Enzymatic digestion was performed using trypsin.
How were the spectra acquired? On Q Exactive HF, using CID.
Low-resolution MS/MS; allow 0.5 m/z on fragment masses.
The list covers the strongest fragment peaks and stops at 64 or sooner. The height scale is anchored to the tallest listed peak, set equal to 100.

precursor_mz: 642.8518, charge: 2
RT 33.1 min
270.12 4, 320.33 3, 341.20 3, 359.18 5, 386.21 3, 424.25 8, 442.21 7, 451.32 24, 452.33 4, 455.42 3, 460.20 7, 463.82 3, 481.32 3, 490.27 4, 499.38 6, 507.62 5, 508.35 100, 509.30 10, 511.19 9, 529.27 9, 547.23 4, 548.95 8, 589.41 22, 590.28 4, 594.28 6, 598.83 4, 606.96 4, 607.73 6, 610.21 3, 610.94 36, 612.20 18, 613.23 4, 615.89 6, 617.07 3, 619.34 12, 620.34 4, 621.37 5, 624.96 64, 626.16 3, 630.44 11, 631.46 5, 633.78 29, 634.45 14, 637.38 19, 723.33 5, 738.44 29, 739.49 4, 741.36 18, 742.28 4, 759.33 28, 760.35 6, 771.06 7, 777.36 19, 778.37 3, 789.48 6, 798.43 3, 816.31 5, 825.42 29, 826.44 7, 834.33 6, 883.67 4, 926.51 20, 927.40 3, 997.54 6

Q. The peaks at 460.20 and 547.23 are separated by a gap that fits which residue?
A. For a gap of 87.03, the match is serine (S), with residue mass 87.03.

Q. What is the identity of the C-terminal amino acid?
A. K, that is, lysine.

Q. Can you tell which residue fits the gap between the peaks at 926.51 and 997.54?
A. Here the gap is 71.03, a match for alanine (A) with its residue mass of 71.04.

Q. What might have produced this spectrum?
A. TSVATSTEGK(+304.21)
Confidence: high, 99%

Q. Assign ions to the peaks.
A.
- b3-18, 270.12
- b4-18, 341.20
- b4, 359.18
- b5-18, 442.21
- y1, 451.32
- y1 iso1, 452.33
- b5, 460.20
- y2, 508.35
- y2 iso1, 509.30
- b6-18, 529.27
- b6, 547.23
- y8^2+, 548.95
- y3-18, 619.34
- prec-18^2+, 633.78
- y3, 637.38
- y4, 738.44
- y4 iso1, 739.49
- b8-18, 759.33
- b8-18 iso1, 760.35
- b8, 777.36
- b8 iso1, 778.37
- b9-18, 816.31
- y5, 825.42
- y5 iso1, 826.44
- b9, 834.33
- y6, 926.51
- y6 iso1, 927.40
- y7, 997.54

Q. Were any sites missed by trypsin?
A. None present.

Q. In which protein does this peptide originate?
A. Biorientation of chromosomes in cell division protein 1-like 1 (BOD1L1, Q8NFC6), residues 1515 to 1524.